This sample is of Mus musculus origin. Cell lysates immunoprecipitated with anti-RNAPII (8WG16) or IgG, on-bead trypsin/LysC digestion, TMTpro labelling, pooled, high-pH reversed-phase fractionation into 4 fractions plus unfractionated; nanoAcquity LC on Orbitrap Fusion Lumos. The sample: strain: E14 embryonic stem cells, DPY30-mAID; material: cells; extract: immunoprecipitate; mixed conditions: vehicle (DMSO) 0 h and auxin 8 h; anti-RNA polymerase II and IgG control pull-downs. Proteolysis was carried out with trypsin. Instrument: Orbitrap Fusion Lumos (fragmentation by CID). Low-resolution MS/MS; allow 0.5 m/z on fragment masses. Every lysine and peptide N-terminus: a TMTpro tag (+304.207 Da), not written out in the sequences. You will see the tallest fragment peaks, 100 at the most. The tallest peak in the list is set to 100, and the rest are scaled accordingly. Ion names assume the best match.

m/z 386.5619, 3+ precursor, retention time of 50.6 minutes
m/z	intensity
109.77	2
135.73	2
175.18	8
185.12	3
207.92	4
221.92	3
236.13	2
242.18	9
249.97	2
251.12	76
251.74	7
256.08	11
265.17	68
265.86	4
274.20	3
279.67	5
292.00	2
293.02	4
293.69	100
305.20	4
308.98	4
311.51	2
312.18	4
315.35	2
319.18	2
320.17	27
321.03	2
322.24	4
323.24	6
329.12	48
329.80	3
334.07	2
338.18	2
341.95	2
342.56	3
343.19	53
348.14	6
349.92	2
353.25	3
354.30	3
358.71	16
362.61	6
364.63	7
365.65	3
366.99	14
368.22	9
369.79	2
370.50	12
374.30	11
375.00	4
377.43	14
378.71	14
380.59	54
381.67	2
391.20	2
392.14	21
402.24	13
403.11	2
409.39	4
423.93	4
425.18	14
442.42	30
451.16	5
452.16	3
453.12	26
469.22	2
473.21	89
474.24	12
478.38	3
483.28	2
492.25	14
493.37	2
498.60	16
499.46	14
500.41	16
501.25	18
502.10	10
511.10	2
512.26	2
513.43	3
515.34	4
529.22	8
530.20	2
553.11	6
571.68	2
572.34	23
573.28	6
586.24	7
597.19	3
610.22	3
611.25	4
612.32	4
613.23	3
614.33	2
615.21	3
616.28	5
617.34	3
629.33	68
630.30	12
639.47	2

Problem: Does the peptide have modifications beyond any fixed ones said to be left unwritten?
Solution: Negative.

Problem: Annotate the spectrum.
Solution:
m/z 265.17: b2(2+)
m/z 274.20: y2
m/z 293.69: b3(2+)
m/z 343.19: b4(2+)
m/z 378.71: b5(2+)
m/z 380.59: precursor-H2O(3+)
m/z 392.14: b1
m/z 402.24: y3
m/z 403.11: y3 13C
m/z 473.21: y4
m/z 474.24: y4 13C
m/z 492.25: b7(2+)
m/z 501.25: a2
m/z 529.22: b2
m/z 530.20: b2 13C
m/z 572.34: y5
m/z 573.28: y5 13C
m/z 586.24: b3
m/z 629.33: y6
m/z 630.30: y6 13C

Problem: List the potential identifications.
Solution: SHGVAQVR (99%)

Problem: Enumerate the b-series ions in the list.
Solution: b1, b2, b3, b4, b5 and b7.

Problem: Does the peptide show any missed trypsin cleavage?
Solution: None.

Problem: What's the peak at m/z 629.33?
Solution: Ion: y6. m/z: 629.33. Corresponds to the last 6 residues (GVAQVR), charge 1+.